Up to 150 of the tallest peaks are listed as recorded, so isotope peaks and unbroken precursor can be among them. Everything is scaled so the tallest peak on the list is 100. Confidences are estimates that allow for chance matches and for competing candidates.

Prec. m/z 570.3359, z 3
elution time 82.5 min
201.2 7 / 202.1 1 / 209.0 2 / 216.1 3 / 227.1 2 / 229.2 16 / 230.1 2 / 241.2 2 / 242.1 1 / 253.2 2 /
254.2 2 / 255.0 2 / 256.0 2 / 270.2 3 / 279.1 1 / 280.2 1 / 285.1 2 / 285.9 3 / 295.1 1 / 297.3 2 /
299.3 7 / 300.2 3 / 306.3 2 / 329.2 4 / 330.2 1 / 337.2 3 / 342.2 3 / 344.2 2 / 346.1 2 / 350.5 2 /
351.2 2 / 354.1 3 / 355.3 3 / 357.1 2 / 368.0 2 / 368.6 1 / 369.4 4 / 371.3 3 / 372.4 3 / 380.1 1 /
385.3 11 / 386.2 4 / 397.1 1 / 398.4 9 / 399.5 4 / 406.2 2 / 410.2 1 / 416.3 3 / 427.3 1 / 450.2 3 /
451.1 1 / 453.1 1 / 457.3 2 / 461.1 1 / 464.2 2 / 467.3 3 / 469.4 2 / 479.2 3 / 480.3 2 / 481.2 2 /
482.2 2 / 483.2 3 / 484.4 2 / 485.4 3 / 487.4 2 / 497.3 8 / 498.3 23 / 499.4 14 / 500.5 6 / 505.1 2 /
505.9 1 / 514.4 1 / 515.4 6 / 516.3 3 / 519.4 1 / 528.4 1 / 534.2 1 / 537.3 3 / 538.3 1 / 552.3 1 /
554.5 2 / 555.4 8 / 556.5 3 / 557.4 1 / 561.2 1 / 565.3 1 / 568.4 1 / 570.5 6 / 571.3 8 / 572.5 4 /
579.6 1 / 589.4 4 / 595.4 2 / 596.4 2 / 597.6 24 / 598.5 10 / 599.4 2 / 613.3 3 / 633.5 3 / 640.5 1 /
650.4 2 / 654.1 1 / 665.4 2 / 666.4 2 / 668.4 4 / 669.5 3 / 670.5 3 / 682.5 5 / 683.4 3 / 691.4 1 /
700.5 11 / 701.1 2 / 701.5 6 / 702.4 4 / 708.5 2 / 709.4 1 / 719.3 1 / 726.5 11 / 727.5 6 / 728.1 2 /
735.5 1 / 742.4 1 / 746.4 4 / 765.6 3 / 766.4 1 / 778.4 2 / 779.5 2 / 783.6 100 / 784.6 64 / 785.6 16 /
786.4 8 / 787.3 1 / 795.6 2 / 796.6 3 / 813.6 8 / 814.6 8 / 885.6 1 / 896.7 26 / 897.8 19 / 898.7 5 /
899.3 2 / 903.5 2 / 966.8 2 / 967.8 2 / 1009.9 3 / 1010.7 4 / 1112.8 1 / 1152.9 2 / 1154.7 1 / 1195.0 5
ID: SLQSVGQIIGEVLRPL (high)
Mods: none | Elemental formula: C76H133N21O23 | Precursor mass error: -1.4 ppm | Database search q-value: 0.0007 | Precursor neutral mass: 1707.986 Da | Termini: one end was not made by the enzyme
Assigned peaks:
201.2  b2
229.2  y2
329.2  b3
385.3  y3
398.4  b4-H2O or b8-H2O(2+)
416.3  b4
497.3  b5-H2O
498.3  y4 or b5-NH3
515.4  b5
597.6  y5
598.5  y5 13C
700.5  b7
726.5  y6
727.5  y6 13C
765.6  y7-H2O
766.4  y7-H2O 13C
783.6  y7
784.6  y7 13C
813.6  b8
896.7  y8
897.8  y8 13C
1195.0  y11

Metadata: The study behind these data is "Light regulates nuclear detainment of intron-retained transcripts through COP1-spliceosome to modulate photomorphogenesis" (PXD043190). The analysed material came from Arabidopsis thaliana. Proteolysis: trypsin. The measurements used Orbitrap Fusion as the mass spectrometer and HCD for fragmentation. Fragments were measured at unit resolution, so match them within 0.5 m/z.